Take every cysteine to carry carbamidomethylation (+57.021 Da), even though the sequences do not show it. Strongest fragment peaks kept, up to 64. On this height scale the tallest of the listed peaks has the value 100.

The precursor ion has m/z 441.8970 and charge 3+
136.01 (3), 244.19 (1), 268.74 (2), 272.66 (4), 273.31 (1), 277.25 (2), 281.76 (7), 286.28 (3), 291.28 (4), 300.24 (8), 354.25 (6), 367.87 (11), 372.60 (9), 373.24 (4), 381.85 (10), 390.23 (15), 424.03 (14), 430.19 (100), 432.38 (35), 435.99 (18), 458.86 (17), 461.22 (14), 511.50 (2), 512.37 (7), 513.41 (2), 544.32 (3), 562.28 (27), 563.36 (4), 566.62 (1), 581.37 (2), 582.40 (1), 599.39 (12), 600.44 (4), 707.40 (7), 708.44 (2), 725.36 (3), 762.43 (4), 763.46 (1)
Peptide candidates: {"RLQNSYTASQR": "almost certain"}
Modifications: none; Precursor mass error: +0.0 ppm; Matched intensity: 59%; Cleavages seen: 5 of 10; Precursor neutral mass: 1322.669 Da; Order not shown by the fragments: R1-N4, S9-R11
Ion assignments: 136.01 is Imm-Y | 272.66 is y5-H2O++ | 281.76 is y5++ | 291.28 is b5-H2O++ | 300.24 is b5++ | 354.25 is y6-H2O++ | 381.85 is b6++ | 390.23 is y3 | 432.38 is b7++ | 435.99 is prec-H2O+++ | 458.86 is b8-H2O++ | 461.22 is y4 | 512.37 is b4 | 513.41 is b4 isotope | 544.32 is y5-H2O | 562.28 is y5 | 563.36 is y5 isotope | 581.37 is b5-H2O | 599.39 is b5 | 600.44 is b5 isotope | 707.40 is y6-H2O | 708.44 is y6-H2O isotope | 725.36 is y6 | 762.43 is b6 | 763.46 is b6 isotope

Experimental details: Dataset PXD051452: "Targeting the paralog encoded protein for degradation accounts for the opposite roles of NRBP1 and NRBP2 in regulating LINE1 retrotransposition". The analysed material came from Homo sapiens. The sample: strain: MCF-7; material: cells; extract: immunoprecipitate, in-gel trypsin digest. The digestion used trypsin. Fragments were measured at unit resolution, so match them within 0.5 m/z.